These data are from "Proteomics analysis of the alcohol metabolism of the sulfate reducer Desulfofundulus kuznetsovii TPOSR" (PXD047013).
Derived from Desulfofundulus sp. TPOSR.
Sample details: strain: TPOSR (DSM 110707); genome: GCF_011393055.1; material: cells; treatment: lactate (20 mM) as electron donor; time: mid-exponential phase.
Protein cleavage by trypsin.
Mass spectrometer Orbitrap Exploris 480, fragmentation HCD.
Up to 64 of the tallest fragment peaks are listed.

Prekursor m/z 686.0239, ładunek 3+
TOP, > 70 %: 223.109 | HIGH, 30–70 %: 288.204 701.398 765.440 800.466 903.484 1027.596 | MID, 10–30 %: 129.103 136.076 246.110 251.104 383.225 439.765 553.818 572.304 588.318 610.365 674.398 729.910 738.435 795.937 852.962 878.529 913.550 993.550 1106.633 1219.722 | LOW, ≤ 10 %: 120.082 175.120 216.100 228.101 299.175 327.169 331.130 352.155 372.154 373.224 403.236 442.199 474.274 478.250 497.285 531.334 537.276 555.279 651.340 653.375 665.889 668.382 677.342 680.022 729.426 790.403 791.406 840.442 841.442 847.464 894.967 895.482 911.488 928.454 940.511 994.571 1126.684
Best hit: SYTNDQQILDLPHKDLR
Certainty: 99%
PTMs: none
Molecular formula: C89H142N26O30
Explained intensity: 58%
Backbone bonds with an ion: 15 of 16
Neutral mass: 2055.050 Da
Order taken from the database: S1-Y2
Peak labels: 175.120 is y1, 288.204 is y2, 403.236 is y3, 531.334 is y4, 668.382 is y5, 765.440 is y6, 383.225 is y6++, 878.529 is y7, 439.765 is y7++, 993.550 is y8, 497.285 is y8++, 1106.633 is y9, 553.818 is y9++, 1219.722 is y10, 610.365 is y10++, 674.398 is y11++, 738.435 is y12++, 795.937 is y13++, 852.962 is y14++, 903.484 is y15++, 251.104 is b2, 352.155 is b3, 665.889 is y11-NH3++, 729.426 is y12-H2O++, 729.910 is y12-NH3++, 894.967 is y15-NH3++, 223.109 is a2, 680.022 is precursor-H2O+++, 216.100 is int(TN), 372.154 is int(DQQ), 136.076 is imm. Y